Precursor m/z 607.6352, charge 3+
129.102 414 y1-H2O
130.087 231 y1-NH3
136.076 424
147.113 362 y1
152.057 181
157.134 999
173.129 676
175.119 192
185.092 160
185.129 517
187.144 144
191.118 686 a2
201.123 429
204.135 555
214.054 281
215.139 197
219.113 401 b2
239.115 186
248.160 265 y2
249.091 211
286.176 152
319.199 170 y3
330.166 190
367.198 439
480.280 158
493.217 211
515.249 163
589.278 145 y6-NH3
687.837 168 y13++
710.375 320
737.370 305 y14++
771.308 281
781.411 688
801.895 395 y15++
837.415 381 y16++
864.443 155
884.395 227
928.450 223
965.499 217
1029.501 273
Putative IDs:
* FAEVERPASPMDTAATK, 0.90
Modifications: none
Molecular formula: C78H125N21O27S
Monoisotopic mass: 1819.8774 Da
Share of listed intensity explained: 31%
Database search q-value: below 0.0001
Species: Caenorhabditis elegans
Likely co-fragmented peptide: SLELYDSC[Carbamidomethyl]AR (2+, m/z 607.28): y1 175.119, b2 201.123, b3 330.166, y4 493.217, y6 771.308, y7 884.395

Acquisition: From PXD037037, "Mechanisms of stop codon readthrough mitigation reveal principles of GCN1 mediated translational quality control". The study's record names Caenorhabditis elegans and Homo sapiens. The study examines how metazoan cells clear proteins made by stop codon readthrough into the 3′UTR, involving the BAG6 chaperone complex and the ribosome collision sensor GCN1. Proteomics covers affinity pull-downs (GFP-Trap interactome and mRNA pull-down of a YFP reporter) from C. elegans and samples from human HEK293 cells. For digestion, trypsin was used. Instrument and fragmentation method: Q Exactive HF, HCD.